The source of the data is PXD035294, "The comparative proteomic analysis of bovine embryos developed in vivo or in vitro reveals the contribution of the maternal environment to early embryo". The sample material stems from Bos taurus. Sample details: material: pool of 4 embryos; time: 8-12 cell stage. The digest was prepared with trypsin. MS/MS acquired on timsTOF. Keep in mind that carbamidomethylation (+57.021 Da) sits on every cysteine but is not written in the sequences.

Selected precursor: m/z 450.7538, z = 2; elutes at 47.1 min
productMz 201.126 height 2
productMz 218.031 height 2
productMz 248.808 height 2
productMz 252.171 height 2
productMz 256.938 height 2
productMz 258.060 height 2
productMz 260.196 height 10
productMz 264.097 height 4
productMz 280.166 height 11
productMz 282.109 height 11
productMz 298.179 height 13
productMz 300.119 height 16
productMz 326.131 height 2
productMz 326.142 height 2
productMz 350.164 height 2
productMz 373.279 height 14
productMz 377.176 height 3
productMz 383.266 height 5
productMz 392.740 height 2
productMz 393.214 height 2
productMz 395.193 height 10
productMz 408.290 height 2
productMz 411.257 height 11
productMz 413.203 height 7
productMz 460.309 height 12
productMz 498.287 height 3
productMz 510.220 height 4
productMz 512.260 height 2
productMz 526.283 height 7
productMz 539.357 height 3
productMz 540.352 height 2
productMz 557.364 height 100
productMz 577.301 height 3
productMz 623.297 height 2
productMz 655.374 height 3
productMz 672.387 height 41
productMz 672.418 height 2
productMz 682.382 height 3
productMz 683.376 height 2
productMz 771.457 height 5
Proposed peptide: EVDPSLIK
Estimated probability: 99%
Runners-up: none
Modifications: none
Elemental formula: C40H69N9O14
Calculated monoisotopic mass: 899.4964 Da
Explained intensity: 73%
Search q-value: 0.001
Protein: Dynamin-like GTPase OPA1, mitochondrial (OPA1, A0A3Q1LJL3)
Location: 898-905
Organism: Bos taurus
Neutral mass: 899.493 Da
Cleavage: one end was not made by the enzyme
Labelled peaks: 201.126 a2, 260.196 y2, 282.109 int DPS-18, 300.119 int DPS, 326.131 b3-18, 373.279 y3, 411.257 int PSLI, 413.203 int DPSL, 460.309 y4, 510.220 b5-18, 539.357 y5-18, 557.364 y5, 623.297 b6-18, 672.387 y6, 771.457 y7